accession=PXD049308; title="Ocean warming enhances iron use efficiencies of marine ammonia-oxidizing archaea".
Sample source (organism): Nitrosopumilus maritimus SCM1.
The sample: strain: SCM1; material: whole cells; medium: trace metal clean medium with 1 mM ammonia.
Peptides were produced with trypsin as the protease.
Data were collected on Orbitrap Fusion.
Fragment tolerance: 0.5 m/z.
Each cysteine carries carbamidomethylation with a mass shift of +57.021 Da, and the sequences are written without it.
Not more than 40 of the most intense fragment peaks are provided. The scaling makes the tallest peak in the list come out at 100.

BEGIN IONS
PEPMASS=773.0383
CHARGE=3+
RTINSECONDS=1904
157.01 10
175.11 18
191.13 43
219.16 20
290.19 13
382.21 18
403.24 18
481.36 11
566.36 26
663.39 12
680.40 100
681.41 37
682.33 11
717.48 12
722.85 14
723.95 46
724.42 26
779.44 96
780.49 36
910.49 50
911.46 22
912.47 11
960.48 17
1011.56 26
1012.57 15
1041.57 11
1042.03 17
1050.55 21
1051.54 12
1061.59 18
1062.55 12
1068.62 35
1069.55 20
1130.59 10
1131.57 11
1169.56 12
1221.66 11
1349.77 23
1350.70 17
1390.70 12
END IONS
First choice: AFYVVHNETSTGTMVNYLDR (near certain, 99%)
Modifications: none
Monoisotopic mass: 2316.0845 Da
Bond coverage: 16 of 19
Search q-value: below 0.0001
From protein: Serine--pyruvate transaminase (Nmar_1731, A9A2V0)
Protein's organism: Nitrosopumilus maritimus
Stretches of unproven order: A1-F2, V5-H6, N7-E8
Explained peaks: 175.11 = y1, 191.13 = a2, 219.16 = b2, 290.19 = y2, 382.21 = b3, 403.24 = y3, 481.36 = b4, 566.36 = y4, 663.39 = y5-17, 680.40 = y5, 681.41 = y5 M+1, 717.48 = b6, 779.44 = y6, 780.49 = y6 M+1, 910.49 = y7, 911.46 = y7 M+1, 960.48 = b8, 1011.56 = y8, 1012.57 = y8 M+1, 1061.59 = b9, 1062.55 = b9 M+1, 1068.62 = y9, 1069.55 = y9 M+1, 1130.59 = b10-18, 1131.57 = b10-17, 1169.56 = y10, 1390.70 = b13-17